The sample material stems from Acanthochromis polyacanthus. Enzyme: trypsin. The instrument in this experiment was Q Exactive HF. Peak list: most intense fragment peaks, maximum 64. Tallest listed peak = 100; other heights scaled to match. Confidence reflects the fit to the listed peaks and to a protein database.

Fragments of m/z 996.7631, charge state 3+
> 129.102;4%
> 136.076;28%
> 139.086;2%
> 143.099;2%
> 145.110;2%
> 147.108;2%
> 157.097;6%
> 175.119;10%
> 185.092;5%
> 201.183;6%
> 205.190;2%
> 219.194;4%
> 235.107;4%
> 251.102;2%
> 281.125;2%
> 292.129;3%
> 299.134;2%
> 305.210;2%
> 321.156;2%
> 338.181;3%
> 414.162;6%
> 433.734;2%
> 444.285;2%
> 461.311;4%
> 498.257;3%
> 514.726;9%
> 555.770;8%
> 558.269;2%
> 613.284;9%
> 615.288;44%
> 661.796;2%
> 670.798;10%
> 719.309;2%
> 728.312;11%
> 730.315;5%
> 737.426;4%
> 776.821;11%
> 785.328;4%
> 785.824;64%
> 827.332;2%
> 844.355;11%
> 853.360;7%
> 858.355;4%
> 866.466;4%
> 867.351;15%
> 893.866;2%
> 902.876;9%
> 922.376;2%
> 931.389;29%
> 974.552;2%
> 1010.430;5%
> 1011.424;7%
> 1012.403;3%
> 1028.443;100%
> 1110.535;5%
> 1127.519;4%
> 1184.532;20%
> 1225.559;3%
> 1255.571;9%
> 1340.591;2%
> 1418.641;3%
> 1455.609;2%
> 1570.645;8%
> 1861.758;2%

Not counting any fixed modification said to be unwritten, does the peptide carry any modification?
Yes. Mods: an iTRAQ 8-plex tag on the N-terminus.

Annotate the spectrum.
y9 at 1028.443; b10++ at 785.824; y5 at 615.288; y8 at 931.389; Imm-Y at 136.076; y11 at 1184.532; b11++ at 867.351; b9++ at 728.312; y7 at 844.355; b10-H2O++ at 776.821; b8++ at 670.798; y1 at 175.119; y12 at 1255.571; y9++ at 514.726; b7++ at 613.284; b12++ at 902.876; b6++ at 555.770; b10 at 1570.645; y9-NH3 at 1011.424; internal PSND at 414.162; internal GV at 157.097; internal PS at 185.092; y9-H2O at 1010.430; b6 at 1110.535; y6 at 730.315; b11-H2O++ at 858.355; b3 at 737.426; b1 at 461.311; y10 at 1127.519; internal GV-CO at 129.102; internal YA at 235.107; b4 at 866.466; b7 at 1225.559; b5++ at 498.257; y2 at 338.181; internal YAG at 292.129; y13 at 1418.641; y4 at 558.269; b9-H2O++ at 719.309; y2-NH3 at 321.156; y7-NH3 at 827.332; b9 at 1455.609; b13-H2O++ at 922.376; internal PSN at 299.134; b8 at 1340.591; b12-H2O++ at 893.866; b4++ at 433.734; intact tag at 305.210; b13 at 1861.758; internal PSN-H2O at 281.125; b8-H2O++ at 661.796

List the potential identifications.
[iTRAQ8plex]-RFEEEDDDDDYAGVPSNDGGYYR, probability 0.99

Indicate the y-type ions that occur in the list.
y1, y2, y4, y5, y6, y7, y8, y9, y10, y11, y12 and y13.

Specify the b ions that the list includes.
b1, b3, b4, b5, b6, b7, b8, b9, b10, b11, b12 and b13.